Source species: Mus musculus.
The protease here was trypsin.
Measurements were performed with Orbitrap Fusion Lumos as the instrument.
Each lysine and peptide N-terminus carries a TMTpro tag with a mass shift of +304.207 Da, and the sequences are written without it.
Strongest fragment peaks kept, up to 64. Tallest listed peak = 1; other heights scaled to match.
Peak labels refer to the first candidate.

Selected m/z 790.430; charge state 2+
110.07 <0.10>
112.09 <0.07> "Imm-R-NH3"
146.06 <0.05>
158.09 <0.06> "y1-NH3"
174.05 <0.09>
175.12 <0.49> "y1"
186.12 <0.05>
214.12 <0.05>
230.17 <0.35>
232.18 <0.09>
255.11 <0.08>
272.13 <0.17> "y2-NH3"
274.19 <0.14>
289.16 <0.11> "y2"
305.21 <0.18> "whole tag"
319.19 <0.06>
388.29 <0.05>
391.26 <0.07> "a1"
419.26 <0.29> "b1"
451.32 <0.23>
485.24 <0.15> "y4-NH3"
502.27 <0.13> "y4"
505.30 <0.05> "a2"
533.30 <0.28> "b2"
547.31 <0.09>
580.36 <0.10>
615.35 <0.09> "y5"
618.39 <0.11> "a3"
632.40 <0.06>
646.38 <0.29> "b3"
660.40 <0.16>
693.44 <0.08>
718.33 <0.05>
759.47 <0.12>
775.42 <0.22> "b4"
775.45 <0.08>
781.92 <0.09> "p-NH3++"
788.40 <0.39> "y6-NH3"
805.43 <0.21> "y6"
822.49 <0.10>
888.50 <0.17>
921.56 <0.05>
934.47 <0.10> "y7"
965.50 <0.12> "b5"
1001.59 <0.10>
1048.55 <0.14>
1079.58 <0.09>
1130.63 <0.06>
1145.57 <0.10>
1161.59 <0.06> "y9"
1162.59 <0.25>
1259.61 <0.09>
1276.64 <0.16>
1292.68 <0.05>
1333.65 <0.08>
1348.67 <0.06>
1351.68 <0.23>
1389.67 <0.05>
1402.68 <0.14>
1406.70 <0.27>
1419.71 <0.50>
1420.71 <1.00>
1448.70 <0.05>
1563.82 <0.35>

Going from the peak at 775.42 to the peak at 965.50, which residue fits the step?
The match is tryptophan (W) with oxidation to kynurenine: gap 190.08, residue mass 190.07.

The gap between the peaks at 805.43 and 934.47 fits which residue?
The step is 129.04; glutamate (E) has residue mass 129.04 and matches it.

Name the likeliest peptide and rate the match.
NNIEW[Trp->Kynurenin]LNVNR [90%]

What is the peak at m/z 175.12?
At m/z 175.12 the ion is y1, which denotes the last residue (R), charge 1+.